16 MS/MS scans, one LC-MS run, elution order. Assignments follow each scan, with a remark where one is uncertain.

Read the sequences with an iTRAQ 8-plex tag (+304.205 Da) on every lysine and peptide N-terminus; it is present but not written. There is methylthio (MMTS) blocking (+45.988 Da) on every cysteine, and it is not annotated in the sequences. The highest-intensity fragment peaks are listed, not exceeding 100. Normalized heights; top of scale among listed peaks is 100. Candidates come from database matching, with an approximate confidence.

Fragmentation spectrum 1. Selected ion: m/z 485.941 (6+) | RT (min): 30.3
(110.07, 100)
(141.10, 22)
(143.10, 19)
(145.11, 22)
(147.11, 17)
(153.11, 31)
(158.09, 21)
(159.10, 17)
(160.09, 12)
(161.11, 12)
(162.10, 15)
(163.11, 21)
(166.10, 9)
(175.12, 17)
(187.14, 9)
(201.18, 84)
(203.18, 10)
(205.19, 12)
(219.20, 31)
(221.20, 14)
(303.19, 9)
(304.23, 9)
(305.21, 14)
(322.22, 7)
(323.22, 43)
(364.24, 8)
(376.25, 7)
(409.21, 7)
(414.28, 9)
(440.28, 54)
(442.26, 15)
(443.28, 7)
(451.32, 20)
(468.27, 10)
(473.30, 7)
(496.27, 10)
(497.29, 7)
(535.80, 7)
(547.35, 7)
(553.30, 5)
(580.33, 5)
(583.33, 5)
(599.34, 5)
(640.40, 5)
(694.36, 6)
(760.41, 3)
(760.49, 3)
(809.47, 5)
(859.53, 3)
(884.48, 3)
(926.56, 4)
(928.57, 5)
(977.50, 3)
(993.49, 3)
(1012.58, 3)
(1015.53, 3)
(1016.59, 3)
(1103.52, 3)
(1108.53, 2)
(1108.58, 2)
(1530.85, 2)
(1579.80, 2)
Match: unassigned

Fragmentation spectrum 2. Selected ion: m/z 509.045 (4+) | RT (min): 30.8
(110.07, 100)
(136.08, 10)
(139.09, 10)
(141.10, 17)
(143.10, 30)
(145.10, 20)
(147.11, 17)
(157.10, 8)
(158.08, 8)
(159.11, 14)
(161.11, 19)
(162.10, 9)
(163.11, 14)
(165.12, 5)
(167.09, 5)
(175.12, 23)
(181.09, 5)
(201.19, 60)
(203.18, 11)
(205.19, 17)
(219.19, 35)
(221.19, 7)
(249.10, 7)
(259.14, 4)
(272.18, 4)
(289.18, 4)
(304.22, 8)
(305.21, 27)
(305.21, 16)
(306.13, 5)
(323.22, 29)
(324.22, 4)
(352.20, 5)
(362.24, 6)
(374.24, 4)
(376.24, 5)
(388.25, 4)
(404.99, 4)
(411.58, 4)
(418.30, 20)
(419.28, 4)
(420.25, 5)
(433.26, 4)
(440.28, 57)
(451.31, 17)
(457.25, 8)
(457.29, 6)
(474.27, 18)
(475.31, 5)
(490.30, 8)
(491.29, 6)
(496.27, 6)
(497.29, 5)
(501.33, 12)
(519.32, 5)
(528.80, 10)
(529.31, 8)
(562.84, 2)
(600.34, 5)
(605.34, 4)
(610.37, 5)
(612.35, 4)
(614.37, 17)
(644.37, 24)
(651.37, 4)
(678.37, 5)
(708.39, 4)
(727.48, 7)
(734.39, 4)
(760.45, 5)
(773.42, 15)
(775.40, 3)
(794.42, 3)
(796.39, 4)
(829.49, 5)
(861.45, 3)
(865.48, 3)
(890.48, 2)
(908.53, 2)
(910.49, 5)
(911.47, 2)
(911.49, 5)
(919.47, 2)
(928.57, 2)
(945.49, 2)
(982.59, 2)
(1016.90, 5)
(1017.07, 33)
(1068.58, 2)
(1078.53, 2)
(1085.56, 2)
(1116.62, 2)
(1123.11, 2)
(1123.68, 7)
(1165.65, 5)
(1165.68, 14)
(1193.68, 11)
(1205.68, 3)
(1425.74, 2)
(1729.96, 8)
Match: no peptide assigned

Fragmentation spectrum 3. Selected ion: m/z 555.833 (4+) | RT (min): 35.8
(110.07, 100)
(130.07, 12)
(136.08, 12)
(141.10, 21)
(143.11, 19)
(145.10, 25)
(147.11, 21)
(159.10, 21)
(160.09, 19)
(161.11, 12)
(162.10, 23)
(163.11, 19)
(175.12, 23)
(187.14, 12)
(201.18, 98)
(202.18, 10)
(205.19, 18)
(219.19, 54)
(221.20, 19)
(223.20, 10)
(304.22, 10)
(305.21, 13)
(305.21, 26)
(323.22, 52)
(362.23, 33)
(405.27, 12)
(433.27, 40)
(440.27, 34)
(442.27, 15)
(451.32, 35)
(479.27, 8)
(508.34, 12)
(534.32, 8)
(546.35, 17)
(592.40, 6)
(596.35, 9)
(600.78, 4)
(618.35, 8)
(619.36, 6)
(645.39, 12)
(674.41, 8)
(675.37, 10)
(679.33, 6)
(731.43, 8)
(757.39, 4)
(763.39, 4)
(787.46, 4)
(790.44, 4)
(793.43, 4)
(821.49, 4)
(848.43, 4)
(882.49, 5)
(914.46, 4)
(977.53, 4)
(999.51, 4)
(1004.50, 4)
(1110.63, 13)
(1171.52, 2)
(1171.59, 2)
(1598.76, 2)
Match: not identified

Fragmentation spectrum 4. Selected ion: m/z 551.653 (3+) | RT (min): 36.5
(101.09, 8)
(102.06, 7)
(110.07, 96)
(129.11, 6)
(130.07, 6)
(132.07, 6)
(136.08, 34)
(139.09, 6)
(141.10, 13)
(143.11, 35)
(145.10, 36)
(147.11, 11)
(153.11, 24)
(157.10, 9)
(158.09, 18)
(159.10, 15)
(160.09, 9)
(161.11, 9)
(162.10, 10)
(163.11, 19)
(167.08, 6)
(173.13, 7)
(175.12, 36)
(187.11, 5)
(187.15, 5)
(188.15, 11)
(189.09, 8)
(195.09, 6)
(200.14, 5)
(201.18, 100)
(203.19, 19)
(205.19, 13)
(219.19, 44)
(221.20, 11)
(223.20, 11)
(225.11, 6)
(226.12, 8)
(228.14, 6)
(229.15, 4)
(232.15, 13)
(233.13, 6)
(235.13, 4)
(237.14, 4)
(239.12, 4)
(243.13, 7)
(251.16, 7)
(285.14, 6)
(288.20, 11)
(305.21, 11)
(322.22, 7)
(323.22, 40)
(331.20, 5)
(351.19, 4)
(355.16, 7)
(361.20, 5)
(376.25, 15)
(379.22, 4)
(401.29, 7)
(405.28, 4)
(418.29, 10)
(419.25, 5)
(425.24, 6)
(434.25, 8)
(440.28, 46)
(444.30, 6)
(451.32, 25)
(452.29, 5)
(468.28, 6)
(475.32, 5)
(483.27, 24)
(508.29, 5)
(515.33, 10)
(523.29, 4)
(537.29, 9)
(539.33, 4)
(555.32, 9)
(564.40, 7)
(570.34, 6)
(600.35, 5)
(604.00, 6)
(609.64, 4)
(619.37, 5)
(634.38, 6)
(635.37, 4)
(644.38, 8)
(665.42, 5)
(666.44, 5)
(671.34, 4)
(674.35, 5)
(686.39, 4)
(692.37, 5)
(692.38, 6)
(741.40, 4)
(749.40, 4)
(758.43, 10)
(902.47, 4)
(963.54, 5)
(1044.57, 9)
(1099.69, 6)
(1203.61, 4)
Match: unknown

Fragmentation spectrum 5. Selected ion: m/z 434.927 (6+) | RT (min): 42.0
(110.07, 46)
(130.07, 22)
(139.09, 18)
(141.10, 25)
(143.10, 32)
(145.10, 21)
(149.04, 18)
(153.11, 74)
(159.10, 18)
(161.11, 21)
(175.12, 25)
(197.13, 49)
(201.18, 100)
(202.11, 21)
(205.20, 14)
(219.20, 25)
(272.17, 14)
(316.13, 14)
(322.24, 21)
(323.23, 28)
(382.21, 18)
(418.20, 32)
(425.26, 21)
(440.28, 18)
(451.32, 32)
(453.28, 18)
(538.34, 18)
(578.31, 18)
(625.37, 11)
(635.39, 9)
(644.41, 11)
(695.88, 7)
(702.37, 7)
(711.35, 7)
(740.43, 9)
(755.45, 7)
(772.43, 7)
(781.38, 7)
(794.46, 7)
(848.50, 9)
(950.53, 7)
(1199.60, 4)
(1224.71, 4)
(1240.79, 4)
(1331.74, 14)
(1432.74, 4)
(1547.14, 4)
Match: none found

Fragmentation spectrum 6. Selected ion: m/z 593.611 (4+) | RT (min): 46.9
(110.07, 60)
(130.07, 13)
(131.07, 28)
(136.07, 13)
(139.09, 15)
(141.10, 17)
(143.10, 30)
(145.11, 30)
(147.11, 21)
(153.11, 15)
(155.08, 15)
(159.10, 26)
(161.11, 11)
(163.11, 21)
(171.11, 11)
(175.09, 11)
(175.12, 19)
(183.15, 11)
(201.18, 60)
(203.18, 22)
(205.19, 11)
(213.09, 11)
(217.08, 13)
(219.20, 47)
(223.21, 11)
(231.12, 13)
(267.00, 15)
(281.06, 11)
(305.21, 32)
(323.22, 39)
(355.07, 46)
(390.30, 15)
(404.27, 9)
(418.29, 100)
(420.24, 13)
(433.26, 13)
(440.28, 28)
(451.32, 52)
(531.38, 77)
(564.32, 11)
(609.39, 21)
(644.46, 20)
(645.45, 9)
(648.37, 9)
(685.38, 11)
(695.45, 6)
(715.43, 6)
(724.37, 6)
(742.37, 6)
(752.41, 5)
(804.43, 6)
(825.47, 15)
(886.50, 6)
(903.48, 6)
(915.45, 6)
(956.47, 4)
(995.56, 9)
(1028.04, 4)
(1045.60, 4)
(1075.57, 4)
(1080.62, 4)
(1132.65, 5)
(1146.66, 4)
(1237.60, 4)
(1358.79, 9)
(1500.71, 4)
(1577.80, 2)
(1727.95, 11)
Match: no reliable match

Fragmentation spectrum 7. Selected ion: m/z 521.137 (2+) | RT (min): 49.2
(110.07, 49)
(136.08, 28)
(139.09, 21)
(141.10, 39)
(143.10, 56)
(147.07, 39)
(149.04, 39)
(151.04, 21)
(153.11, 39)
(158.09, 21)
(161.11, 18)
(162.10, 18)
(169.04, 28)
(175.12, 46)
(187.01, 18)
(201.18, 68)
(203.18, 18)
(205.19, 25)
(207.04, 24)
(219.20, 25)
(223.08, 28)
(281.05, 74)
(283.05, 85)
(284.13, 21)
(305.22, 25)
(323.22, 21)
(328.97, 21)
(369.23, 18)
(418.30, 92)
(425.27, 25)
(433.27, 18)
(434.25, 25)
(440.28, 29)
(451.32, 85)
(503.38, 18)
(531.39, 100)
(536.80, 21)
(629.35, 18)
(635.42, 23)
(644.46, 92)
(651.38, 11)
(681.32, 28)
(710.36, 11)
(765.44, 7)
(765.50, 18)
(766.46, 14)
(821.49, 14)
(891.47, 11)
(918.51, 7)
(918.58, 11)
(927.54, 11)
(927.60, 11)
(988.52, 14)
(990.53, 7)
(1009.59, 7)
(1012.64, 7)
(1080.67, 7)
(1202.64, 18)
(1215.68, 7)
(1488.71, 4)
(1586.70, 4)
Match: no confident match

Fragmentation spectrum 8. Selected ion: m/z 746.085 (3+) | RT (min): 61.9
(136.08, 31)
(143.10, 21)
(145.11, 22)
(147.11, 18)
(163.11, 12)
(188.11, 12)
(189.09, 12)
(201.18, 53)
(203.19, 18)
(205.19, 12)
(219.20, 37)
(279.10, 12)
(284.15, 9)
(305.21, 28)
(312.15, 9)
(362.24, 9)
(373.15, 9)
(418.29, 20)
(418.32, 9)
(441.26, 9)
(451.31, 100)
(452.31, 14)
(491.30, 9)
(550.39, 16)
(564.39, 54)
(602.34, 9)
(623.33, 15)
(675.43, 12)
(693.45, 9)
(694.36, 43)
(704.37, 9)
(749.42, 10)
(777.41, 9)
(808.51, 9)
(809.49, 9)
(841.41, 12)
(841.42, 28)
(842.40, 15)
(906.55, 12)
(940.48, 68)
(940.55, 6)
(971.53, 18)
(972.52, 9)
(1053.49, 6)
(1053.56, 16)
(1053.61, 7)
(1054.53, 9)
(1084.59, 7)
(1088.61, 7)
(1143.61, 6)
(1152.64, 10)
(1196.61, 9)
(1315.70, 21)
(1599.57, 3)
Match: GM[Oxidation]GGAFVLVLYDEIK (0.50); GM[Oxidation]GGAFVLVLYDELK (0.50)
Leucine and isoleucine cannot be told apart here.
Labelled peaks (top candidate):
* 451.31 = y(1)
* 940.48 = b(7)
* 694.36 = b(5)
* 136.08 = Imm-Y
* 841.42 = b(6)
* 971.53 = y(5)
* 1053.56 = b(8)
* 675.43 = y(3)-H2O
* 1152.64 = b(9)
* 362.24 = b(1)
* 693.45 = y(3)

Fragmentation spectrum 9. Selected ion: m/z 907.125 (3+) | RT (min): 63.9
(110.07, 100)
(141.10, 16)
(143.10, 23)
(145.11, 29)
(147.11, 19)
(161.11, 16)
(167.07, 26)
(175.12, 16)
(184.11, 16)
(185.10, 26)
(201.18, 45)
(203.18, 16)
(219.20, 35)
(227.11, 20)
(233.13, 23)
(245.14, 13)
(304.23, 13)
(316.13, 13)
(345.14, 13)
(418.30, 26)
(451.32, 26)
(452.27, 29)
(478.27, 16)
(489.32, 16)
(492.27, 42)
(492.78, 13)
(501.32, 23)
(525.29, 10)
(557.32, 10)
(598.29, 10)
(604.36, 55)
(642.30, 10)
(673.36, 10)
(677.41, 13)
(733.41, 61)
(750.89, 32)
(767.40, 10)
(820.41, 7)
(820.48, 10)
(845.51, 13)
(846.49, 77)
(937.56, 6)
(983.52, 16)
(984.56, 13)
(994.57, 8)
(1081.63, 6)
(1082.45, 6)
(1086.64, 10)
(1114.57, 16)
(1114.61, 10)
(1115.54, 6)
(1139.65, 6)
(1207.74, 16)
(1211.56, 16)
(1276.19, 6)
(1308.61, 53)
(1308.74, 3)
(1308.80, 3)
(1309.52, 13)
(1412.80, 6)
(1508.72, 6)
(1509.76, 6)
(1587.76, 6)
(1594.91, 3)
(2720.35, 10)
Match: LADELHMPSLPEMMFGDNVLR (0.99)
Labelled peaks:
* 110.07 = Imm-H
* 846.49 = b(5)
* 733.41 = b(4)
* 604.36 = b(3)
* 1308.61 = y(11)
* 492.27 = b(6)++
* 418.30 = b(1)
* 501.32 = y(4)
* 175.12 = y(1)
* 1114.57 = b(7)
* 1211.56 = y(10)
* 316.13 = internal MPS
* 673.36 = y(6)
* 1508.72 = y(13)
* 1587.76 = y(14)-H2O

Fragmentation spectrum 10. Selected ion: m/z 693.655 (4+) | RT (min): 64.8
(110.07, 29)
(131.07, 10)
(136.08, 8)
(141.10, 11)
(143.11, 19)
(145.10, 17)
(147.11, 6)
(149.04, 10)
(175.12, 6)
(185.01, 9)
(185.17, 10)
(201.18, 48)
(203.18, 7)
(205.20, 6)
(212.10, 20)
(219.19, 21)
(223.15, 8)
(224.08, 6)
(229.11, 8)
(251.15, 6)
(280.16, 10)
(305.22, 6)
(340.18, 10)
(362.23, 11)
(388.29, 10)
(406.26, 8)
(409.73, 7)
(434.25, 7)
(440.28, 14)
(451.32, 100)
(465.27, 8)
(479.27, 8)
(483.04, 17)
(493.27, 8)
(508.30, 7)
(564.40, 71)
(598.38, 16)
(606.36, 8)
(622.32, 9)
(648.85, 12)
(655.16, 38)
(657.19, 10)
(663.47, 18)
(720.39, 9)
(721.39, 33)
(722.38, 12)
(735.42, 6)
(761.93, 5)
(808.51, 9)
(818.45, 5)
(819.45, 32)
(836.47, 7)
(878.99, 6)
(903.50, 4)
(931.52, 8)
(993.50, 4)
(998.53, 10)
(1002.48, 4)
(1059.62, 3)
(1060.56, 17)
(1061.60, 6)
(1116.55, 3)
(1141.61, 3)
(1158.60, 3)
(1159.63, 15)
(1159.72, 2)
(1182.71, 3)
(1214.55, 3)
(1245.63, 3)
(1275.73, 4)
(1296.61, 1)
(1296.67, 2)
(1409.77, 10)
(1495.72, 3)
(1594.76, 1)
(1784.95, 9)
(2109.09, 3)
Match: GMLDPLEVHLLDFPNIVIK (0.99)
Labelled peaks:
* 451.32 = y(1)
* 564.40 = y(2)
* 721.39 = b(4)
* 819.45 = b(12)++
* 110.07 = Imm-H
* 212.10 = internal PN
* 663.47 = y(3)
* 1060.56 = b(7)
* 1159.63 = b(8)
* 440.28 = internal NIVI
* 648.85 = b(9)++
* 362.23 = b(1)
* 998.53 = b(15)++
* 1409.77 = b(10)
* 1784.95 = b(13)
* 493.27 = b(2)
* 606.36 = b(3)
* 931.52 = b(6)
* 251.15 = internal HL
* 761.93 = b(11)++
* 818.45 = b(5)
* 1141.61 = b(8)-H2O
* 1296.67 = b(9)

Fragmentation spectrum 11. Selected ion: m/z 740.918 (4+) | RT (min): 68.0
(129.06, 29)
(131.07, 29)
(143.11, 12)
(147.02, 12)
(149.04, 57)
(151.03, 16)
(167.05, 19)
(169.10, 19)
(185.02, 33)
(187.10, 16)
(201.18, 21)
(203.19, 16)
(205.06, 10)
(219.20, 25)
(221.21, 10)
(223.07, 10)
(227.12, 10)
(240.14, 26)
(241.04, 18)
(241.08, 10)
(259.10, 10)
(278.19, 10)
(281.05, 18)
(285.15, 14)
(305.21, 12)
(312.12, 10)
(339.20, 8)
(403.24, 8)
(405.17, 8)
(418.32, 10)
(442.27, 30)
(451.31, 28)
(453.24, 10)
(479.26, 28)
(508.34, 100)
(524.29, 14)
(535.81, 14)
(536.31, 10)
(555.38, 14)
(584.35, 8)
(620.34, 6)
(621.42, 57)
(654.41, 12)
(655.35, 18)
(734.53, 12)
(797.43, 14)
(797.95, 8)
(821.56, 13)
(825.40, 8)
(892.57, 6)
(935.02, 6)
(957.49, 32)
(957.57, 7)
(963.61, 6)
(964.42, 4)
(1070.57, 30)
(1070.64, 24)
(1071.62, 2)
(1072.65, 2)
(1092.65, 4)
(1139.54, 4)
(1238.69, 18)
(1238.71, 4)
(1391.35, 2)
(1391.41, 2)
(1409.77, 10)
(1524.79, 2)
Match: HLVMGDIPAAVNAFQEAASLLGK (0.99)
Labelled peaks:
* 508.34 = y(2)
* 621.42 = y(3)
* 957.49 = b(6)
* 442.27 = b(1)
* 1070.57 = b(18)++
* 479.26 = b(6)++
* 451.31 = y(1)
* 1238.69 = b(9)
* 655.35 = b(10)++
* 285.15 = internal AVN
* 797.43 = b(13)++
* 339.20 = internal PAAV
* 405.17 = internal FQE
* 892.57 = y(6)
* 935.02 = b(15)++
* 963.61 = y(7)
* 1092.65 = y(8)

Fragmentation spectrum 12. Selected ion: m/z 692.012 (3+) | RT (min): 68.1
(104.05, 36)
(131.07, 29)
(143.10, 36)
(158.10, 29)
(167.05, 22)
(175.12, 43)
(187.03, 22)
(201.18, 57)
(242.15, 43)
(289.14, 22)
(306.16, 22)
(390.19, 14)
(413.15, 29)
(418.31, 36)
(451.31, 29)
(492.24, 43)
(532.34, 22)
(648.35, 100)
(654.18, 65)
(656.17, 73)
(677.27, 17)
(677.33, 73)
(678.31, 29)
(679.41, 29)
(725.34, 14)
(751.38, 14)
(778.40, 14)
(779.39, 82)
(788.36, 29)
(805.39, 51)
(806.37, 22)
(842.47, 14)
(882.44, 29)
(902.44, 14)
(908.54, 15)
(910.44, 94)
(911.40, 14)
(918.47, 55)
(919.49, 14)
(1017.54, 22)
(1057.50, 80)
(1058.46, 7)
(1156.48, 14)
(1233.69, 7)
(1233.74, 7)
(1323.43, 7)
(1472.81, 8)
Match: IDDMMFVLQGQWMR (0.99)
Labelled peaks:
* 648.35 = b(3)
* 910.44 = b(5)
* 779.39 = b(4)
* 1057.50 = b(6)
* 677.33 = y(5)
* 918.47 = y(7)
* 805.39 = y(6)
* 175.12 = y(1)
* 242.15 = internal LQ
* 492.24 = y(3)
* 418.31 = b(1)
* 104.05 = Imm-M
* 788.36 = y(6)-NH3
* 882.44 = a(5)
* 289.14 = y(2)-NH3
* 306.16 = y(2)
* 1017.54 = y(8)

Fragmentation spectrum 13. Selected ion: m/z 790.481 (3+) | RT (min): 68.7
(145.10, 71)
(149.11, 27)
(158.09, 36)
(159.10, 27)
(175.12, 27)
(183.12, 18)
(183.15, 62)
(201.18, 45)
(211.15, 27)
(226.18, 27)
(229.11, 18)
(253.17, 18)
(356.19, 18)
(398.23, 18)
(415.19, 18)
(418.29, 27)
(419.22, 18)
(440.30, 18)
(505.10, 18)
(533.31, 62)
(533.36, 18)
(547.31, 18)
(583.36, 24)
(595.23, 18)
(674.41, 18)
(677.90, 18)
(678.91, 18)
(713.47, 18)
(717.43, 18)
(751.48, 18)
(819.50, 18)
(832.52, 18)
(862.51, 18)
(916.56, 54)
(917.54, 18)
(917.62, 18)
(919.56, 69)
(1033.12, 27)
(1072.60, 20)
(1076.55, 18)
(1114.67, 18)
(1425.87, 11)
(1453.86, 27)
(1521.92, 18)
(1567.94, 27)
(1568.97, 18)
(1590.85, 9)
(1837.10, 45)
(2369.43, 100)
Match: IDLRPVLGEGVPILASFLR (0.90)
Labelled peaks:
* 2369.43 = prec
* 916.56 = y(8)
* 1837.10 = y(17)
* 158.09 = y(1)-NH3
* 175.12 = y(1)
* 1033.12 = b(17)-NH3++
* 1453.86 = b(11)
* 1567.94 = y(15)
* 677.90 = b(10)++
* 819.50 = y(7)
* 832.52 = b(13)++
* 862.51 = y(16)++
* 1425.87 = a(11)

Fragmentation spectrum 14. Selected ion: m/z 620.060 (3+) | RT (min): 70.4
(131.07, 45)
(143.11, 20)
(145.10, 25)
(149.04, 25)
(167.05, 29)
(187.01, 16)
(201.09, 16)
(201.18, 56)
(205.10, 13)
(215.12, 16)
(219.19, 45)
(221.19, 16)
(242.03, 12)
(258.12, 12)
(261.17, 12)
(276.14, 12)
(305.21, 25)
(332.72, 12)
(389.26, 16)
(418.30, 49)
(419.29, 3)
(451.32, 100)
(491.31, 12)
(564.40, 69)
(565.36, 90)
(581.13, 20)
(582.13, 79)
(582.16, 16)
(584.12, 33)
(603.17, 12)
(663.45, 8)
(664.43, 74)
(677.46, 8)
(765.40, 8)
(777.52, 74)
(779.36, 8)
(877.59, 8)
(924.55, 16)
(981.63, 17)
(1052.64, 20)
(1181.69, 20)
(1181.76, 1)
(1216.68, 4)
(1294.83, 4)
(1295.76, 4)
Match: LFVLFGAEILK (0.99)
Labelled peaks:
* 451.32 = y(1)
* 565.36 = b(2)
* 664.43 = b(3)
* 777.52 = b(4)
* 564.40 = y(2)
* 418.30 = b(1)
* 305.21 = tag ion
* 1052.64 = b(7)
* 1181.69 = b(8)
* 201.09 = internal AE
* 276.14 = internal FGA

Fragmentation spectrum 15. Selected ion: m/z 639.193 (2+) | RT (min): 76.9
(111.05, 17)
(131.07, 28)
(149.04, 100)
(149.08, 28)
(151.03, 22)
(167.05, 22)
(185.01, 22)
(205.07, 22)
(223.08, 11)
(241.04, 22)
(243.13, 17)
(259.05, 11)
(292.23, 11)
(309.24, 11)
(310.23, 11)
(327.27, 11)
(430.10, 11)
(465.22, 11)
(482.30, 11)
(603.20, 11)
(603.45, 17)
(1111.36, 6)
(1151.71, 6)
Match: no reliable match

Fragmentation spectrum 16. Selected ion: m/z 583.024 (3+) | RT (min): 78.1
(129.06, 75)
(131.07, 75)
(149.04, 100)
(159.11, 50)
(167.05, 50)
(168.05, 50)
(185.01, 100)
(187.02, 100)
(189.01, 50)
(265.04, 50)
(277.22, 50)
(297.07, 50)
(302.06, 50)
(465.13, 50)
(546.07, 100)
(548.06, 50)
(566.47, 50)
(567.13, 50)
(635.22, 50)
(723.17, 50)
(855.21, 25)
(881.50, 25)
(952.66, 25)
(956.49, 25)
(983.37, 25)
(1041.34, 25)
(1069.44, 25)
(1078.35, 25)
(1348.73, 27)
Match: EKQQSSK (0.25); none of these (0.75)
Labelled peaks:
* 881.50 = y(5)

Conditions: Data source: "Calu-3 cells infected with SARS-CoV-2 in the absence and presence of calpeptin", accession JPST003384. The sample comes from Homo sapiens. Cell lysate proteins digested and fractionated (apparently cation exchange, CEX fractions); 85 min LC gradient on a TripleTOF 5600. The sample: strain: Calu-3; material: cells. Digestion: trypsin. Spectra were acquired on TripleTOF 5600.